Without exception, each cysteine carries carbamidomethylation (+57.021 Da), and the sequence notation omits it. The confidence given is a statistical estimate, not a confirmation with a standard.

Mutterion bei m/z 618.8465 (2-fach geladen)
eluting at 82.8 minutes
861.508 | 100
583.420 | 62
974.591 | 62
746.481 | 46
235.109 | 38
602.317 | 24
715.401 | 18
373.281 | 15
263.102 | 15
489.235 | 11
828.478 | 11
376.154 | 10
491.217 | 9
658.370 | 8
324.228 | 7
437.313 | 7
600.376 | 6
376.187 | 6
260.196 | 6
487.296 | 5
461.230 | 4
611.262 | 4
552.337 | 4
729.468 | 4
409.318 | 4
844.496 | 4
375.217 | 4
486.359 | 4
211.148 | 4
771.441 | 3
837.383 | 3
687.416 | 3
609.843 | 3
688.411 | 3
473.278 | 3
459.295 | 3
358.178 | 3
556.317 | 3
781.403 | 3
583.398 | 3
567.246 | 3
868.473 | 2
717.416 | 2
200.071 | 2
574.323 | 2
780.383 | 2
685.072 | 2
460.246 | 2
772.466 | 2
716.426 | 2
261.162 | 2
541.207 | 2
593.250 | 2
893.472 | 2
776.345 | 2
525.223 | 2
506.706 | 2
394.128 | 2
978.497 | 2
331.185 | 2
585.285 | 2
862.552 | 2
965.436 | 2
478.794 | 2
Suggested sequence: unidentified

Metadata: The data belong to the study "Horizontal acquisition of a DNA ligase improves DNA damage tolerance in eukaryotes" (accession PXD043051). Organism(s): Adineta vaga. Conditions of this sample: material: whole animal soluble protein extract. Enzyme used for proteolysis: trypsin. Mass spectrometer used: timsTOF Pro.